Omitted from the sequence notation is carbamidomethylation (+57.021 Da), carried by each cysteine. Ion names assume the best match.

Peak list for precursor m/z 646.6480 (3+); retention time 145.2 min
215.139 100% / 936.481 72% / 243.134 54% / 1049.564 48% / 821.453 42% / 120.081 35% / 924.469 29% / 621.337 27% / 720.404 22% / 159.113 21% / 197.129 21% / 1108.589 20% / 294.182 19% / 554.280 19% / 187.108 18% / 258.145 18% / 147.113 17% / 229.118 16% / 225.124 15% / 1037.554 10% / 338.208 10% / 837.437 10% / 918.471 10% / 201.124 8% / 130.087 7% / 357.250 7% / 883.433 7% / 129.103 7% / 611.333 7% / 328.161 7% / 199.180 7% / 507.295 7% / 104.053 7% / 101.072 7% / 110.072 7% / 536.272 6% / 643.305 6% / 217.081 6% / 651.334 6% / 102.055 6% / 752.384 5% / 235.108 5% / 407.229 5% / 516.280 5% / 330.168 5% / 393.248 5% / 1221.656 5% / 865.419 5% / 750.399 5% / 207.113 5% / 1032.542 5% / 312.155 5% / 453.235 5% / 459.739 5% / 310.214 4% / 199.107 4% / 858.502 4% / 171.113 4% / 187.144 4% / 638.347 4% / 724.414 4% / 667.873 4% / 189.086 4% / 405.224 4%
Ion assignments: 104.053: imm. M, 110.072: imm. H, 171.113: a2, 199.107: b2, 229.118: y4(2+), 294.182: b3-18, 328.161: y6(2+), 554.280: y5, 638.347: b7, 752.384: y7, 865.419: b9-18, 883.433: b9, 924.469: y9
Top candidate: TPIGTPAMNMATPTPGHIM (confidence 0.45); else TPLGTPAMNMATPTPGHLM (confidence 0.45)
Measured neutral mass: 1936.922 Da

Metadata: Sample conditions: organism: Gallus gallus; fraction: high-pH fraction 7. Enzyme used for proteolysis: trypsin. MS2 spectra: HCD, acquired on Q Exactive.